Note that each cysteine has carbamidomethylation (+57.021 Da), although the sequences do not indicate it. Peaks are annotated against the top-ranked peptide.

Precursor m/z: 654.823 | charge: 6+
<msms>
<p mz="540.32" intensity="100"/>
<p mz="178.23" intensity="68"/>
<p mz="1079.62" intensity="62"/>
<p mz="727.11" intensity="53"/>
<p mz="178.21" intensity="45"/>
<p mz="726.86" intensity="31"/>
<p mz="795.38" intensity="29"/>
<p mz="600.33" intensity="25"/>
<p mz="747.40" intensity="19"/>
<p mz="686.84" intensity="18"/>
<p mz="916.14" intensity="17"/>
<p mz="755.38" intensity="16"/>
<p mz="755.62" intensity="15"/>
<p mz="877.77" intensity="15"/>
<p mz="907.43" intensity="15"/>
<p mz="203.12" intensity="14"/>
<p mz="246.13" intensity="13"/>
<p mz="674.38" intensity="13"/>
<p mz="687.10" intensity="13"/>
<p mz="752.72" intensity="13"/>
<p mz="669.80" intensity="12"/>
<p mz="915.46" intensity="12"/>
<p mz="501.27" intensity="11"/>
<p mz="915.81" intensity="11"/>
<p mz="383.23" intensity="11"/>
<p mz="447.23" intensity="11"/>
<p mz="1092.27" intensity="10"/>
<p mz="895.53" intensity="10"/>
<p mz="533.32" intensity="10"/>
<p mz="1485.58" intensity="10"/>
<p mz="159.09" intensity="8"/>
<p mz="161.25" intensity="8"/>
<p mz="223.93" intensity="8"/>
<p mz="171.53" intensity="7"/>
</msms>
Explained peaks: 600.33 -> b6, 747.40 -> b7, 877.77 -> y23³⁺, 907.43 -> b8, 669.80 -> y12²⁺, 915.46 -> y24³⁺, 501.27 -> b5, 447.23 -> y4
Suggested sequence: KVDSAVFCLCLDDFPIKDLVHLSHNMLHGDGTNR [possible]
Neutral mass: 3922.894 Da

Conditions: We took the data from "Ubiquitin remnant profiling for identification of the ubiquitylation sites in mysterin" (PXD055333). This one is from Homo sapiens. Sample conditions: strain: HEK293T; material: cells; genotype: mysterin RING finger mutant (H4014N) overexpression; extract: K-ε-GG ubiquitin remnant peptide enrichment. Protein cleavage by trypsin. These are HCD spectra acquired on Orbitrap Fusion Lumos.